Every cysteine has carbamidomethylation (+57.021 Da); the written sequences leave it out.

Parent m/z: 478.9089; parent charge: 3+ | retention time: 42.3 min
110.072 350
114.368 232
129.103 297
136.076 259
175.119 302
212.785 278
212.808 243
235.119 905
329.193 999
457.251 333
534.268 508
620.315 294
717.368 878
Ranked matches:
- HPGLEPSPYQPGR | confident
Modifications: none | Formula: C64H95N19O19 | Share of listed intensity explained: 82% | Measured neutral mass: 1433.705 Da
Assignments: {"175.119": "y1", "329.193": "y3", "457.251": "y4", "620.315": "y5", "717.368": "y6", "235.119": "b2", "534.268": "b5", "110.072": "imm(H)", "136.076": "imm(Y)"}

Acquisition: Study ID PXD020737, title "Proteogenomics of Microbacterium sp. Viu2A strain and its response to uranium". The sample was prepared from Microbacterium sp. The sample: strain: Viu2A. The enzyme used for digestion was trypsin. Measured on Q Exactive HF.